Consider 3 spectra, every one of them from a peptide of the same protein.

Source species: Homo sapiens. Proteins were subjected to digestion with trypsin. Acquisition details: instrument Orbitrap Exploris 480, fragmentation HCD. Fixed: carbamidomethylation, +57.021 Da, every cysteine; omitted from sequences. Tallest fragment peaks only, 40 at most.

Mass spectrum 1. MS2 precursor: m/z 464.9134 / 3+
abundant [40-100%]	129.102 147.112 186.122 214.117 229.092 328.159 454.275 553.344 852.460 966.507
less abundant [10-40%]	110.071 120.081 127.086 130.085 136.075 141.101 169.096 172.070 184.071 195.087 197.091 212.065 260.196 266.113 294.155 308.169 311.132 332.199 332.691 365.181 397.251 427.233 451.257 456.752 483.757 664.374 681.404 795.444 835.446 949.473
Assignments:
y1 +K: 147.11
y2 +L: 260.20
y3 +H: 397.25
y4 +G: 454.28
y5 +V: 553.34
y6 +Q: 681.40
y7 +N: 795.44
y8 +G: 852.46
y9 +N: 966.51
y9^2: 483.76
b2 +VN: 214.12
b3 +N: 328.16
y1-18: 129.10
y1-17: 130.09
y6-17: 664.37
y6-17^2: 332.69
y8-17: 835.45
y9-17: 949.47
b2-17: 197.09
b3-17: 311.13
a2: 186.12
int(NG): 172.07
int(GH): 195.09
int(NN): 229.09
int(VGH): 294.16
int(GHL): 308.17
imm(H): 110.07
Possible identities:
  VNNVNGNQVGHLK (0.99)

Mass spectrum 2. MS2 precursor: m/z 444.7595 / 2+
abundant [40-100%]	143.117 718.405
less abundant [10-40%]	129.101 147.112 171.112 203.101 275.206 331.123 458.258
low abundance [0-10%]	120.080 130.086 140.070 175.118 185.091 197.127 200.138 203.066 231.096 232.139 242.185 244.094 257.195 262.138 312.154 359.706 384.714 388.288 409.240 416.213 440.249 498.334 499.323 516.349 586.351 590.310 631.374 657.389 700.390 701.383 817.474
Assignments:
y1 +K: 147.11
y2 +K: 275.21
y3 +L: 388.29
y4 +Q: 516.35
y5 +D: 631.37
y6 +S: 718.41
y6^2: 359.71
y7 +V: 817.47
y7^2: 409.24
b2 +AV: 171.11
y1-18: 129.10
y1-17: 130.09
y2-18: 257.20
y4-18: 498.33
y4-17: 499.32
y6-18: 700.39
y6-17: 701.38
a2: 143.12
int(SD): 203.07
int(LK): 242.19
int(DQ): 244.09
int(SDQ): 331.12
Possible identities:
  AVSDQLKK (0.99)

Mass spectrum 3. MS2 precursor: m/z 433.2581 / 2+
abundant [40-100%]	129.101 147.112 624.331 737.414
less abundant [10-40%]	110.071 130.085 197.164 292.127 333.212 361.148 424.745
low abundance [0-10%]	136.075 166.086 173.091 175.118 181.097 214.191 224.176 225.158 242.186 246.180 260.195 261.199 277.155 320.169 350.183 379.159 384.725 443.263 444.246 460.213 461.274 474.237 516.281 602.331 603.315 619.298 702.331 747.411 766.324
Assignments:
y1 +K: 147.11
y2 +V: 246.18
y3 +S: 333.21
y4 +Q: 461.27
y5 +Y: 624.33
y6 +I: 737.41
b2 +KI: 242.19
y1-18: 129.10
y1-17: 130.09
y4-18: 443.26
y4-17: 444.25
b2-18: 224.18
b2-17: 225.16
b4-17: 516.28
b5-18: 602.33
b5-17: 603.32
a2: 214.19
p-17^2: 424.75
int(IY): 277.16
int(YQ): 292.13
int(YQS-18): 361.15
int(YQS): 379.16
imm(Y): 136.08
Possible identities:
  KIYQSVK (0.99)

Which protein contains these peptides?
Helicase-like transcription factor (HLTF, Q14527).

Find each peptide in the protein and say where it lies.
VNNVNGNQVGHLK (100-112), AVSDQLKK (159-166), KIYQSVK (676-682).

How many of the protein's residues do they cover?
Coverage by residue: 28 of 1009 (3%).